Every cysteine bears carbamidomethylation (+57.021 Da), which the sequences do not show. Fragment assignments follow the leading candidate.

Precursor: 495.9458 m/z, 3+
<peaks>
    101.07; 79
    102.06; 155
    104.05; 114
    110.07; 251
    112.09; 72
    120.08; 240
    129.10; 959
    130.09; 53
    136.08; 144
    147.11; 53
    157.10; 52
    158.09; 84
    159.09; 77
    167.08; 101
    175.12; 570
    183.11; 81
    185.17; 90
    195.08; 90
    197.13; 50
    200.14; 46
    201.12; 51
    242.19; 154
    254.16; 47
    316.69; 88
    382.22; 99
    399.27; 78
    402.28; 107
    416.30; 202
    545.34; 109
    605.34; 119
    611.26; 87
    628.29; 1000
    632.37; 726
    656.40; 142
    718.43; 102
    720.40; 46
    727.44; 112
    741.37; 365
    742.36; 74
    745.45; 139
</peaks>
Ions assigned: 175.12 [y1+ +R] | 416.30 [y3+ +LK] | 545.34 [y4+ +E] | 632.37 [y5+ +S] | 316.69 [y5++] | 745.45 [y6+ +I] | 382.22 [b3+ +RPQ] | 628.29 [b5+ +MD] | 741.37 [b6+ +L] | 158.09 [y1-NH3+] | 399.27 [y3-NH3+] | 200.14 [y3-NH3++] | 727.44 [y6-H2O+] | 611.26 [b5-NH3+] | 183.11 [internal IS-H2O] | 201.12 [internal IS] | 242.19 [internal LK] | 101.07 [imm Q] | 102.06 [imm E] | 104.05 [imm M] | 112.09 [imm R-NH3]
Likeliest peptide: RPQMDLISELKR
Reliability: almost certain
Other contenders: nothing close
Modified residues: none | Calculated monoisotopic mass: 1484.8133 Da | Precursor neutral mass: 1484.816 Da | Stretches of unproven order: R1-Q3, M4-D5, L10-K11

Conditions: Derived from Homo sapiens. Sample conditions: material: peripheral blood mononuclear cells; treatment: inflammatory stimulation; extract: cytoplasmic protein fraction; method: Q Exactive, shotgun LC-MS/MS. The proteins were cleaved with trypsin. The data were collected using HCD fragmentation.